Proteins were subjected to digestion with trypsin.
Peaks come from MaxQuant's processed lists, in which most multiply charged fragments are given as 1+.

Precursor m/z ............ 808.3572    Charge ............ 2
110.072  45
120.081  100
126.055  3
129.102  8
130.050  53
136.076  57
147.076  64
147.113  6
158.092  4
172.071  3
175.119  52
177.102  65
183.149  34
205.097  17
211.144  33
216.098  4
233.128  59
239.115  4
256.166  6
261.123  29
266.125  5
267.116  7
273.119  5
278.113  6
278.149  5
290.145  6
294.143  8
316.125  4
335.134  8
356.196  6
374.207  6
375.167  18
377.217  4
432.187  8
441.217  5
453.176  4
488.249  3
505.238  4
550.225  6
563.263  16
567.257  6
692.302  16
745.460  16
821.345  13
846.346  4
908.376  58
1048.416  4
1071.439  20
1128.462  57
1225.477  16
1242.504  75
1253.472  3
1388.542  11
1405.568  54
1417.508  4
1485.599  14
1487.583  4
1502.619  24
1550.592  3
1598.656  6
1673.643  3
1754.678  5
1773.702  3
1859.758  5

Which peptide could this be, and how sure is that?
LPYNGYSEEC(+57.02)LDR
Probability: 99%

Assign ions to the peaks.
136.076 -> imm(Y), 158.092 -> y1-NH3, 172.071 -> int(NG), 175.119 -> y1, 183.149 -> a2, 211.144 -> b2, 233.128 -> int(PY-CO), 261.123 -> int(PY), 273.119 -> y2-NH3, 278.113 -> int(YN), 290.145 -> y2, 335.134 -> int(YNG), 356.196 -> b3-H2O, 374.207 -> b3, 375.167 -> int(PYN), 432.187 -> int(PYNG), 488.249 -> b4, 563.263 -> y4, 692.302 -> y5, 821.345 -> y6, 908.376 -> y7, 1071.439 -> y8, 1128.462 -> y9, 1225.477 -> y10-NH3, 1242.504 -> y10, 1388.542 -> y11-NH3, 1405.568 -> y11, 1485.599 -> y12-NH3, 1502.619 -> y12

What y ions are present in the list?
y1, y2, y4, y5, y6, y7, y8, y9, y10, y11 and y12.

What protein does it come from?
cyclin-dependent kinase (LOC118272403, A0A9R0EU59, Spodoptera frugiperda), residues 78 to 90; the same sequence is also encoded elsewhere (other genes: 1).

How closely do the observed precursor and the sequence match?
Referenced to the computed m/z of 808.3565, the error is +0.9 ppm.

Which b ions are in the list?
b2, b3 and b4.